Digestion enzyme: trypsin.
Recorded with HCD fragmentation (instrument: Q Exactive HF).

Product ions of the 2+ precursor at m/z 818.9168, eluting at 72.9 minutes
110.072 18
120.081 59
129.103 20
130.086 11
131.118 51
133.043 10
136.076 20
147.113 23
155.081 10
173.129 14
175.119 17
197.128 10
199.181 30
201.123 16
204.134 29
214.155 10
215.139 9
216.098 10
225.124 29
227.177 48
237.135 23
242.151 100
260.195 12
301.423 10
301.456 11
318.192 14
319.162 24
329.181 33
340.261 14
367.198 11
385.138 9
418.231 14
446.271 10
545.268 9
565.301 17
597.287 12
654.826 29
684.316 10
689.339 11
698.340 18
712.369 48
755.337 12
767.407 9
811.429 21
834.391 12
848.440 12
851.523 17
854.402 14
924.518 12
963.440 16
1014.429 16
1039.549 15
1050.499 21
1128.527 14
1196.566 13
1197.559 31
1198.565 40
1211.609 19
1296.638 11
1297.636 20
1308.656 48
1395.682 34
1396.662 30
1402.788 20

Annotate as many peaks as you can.
* 147.11 = y(1)
* 204.13 = y(2)
* 319.16 = y(3)
* 418.23 = y(4)
* 565.30 = y(5)
* 712.37 = y(6)
* 811.43 = y(7)
* 924.52 = y(8)
* 1039.55 = y(9)
* 1211.61 = y(11)
* 1308.66 = y(12)
* 654.83 = y(12)++
* 1395.68 = y(13)
* 698.34 = y(13)++
* 242.15 = b(2)
* 329.18 = b(3)
* 129.10 = y(1)-H2O
* 130.09 = y(1)-NH3
* 597.29 = y(11)-H2O++
* 689.34 = y(13)-H2O++
* 225.12 = b(2)-NH3
* 214.16 = a(2)
* 155.08 = int. PG
* 216.10 = int. QS
* 385.14 = int. PGDD
* 120.08 = imm(F)

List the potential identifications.
LQSPGDDLVFFVN(deam)GK
Assignment confidence: almost certain
Alternatives: none close

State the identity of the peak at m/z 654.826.
m/z 654.826 is y(12)++: the last 12 residues (PGDDLVFFVNGK), charge 2+.

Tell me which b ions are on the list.
b2 and b3.